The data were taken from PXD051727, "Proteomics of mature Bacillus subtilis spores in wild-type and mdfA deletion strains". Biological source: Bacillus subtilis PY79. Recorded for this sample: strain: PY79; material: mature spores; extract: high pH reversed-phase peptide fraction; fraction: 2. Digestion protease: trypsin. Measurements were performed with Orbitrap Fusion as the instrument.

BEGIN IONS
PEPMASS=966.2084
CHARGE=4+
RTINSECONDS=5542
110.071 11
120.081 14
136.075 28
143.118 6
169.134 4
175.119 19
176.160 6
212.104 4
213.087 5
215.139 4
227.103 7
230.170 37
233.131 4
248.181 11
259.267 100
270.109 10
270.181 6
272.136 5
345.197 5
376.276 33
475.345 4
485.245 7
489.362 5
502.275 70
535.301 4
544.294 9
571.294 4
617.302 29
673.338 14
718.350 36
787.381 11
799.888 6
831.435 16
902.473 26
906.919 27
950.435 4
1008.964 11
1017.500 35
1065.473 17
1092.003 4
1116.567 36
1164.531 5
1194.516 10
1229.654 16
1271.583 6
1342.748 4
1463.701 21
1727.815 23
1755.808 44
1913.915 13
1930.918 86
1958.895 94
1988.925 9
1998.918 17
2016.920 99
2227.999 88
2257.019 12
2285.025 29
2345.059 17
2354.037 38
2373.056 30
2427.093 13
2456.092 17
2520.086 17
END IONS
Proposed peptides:
1. [TMT6plex]-GGAEENYDELRYEGFGPN[Deamidated]GSM[Oxidation]IIVDALTN[Deamidated]NVNR	0.80
2. [TMT6plex]-GGAEENYDELRYEGFGPNGSM[Oxidation]IIVDALTN[Deamidated]NVNR via the M+1 peak	0.05
The extra dalton could be deamidation or an isotope peak.
Source protein: Probable transcriptional regulatory protein YeeI (yeeI, O31509)
Position in protein: 73-105
Assigned peaks for the first candidate:
- y1 +R, 175.119
- y4 +NVN, 502.275
- y5 +N[Deamidated], 617.302
- y6 +T, 718.350
- y7 +L, 831.435
- y8 +A, 902.473
- y9 +D, 1017.500
- y10 +V, 1116.567
- y11 +I, 1229.654
- y12 +I, 1342.748
- b4, 544.294
- b5 +E, 673.338
- b6 +N, 787.381
- b8 +YD, 1065.473
- b9 +E, 1194.516
- b11 +LR, 1463.701
- b13 +YE, 1755.808
- b14++ +G, 906.919
- b16 +FG, 2016.920
- b16++, 1008.964
- b20, 2373.056
- b21 +M[Oxidation], 2520.086
- y2-NH3, 272.136
- y4-NH3, 485.245
- b16-H2O, 1998.918
- b21-CH4SO, 2456.092
- a13, 1727.815
- a16, 1988.925
- a20, 2345.059
- internal PN[Deamidated], 213.087
- internal LT, 215.139
- internal GPN[Deamidated], 270.109
- Imm-F, 120.081
- Imm-Y, 136.075
- cleaved tag, 230.170